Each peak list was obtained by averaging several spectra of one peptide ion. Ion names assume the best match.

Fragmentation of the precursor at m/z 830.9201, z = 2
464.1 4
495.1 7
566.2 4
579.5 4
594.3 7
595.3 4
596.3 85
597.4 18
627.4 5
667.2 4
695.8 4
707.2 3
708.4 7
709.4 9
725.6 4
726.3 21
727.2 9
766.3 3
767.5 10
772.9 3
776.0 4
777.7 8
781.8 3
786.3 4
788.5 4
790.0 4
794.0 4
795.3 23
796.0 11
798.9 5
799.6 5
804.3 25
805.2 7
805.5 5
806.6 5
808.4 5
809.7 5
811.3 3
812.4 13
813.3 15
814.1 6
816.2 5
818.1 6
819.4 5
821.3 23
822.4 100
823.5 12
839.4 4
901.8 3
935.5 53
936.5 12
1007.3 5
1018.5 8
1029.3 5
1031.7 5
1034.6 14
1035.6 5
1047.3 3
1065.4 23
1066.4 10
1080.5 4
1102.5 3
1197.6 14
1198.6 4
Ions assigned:
596.3 y5
822.4 y7
935.5 y8
1034.6 y9
1197.6 y10
709.4 y12^2
464.1 b4
726.3 b6
839.4 b7
1065.4 b9
821.3 b7-H2O
597.4 y5 13C
727.2 b6 13C
823.5 y7 13C
1035.6 y9 13C
1066.4 b9 13C
1198.6 y10 13C
Top hit: DQGYYVLPEPPLNR
Reliability: firm, 99%
Chemical formula: C76H113N19O23
Theoretical neutral mass: 1659.8257 Da
Share of listed intensity explained: 58%
Protein's organism: Schizosaccharomyces pombe
Order taken from the database: D1-Q2, G3-Y4, P8-E9, P10-R14

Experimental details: The sample was prepared from Schizosaccharomyces pombe. The method of fragmentation was CID. Low-resolution MS/MS; allow 0.5 m/z on fragment masses.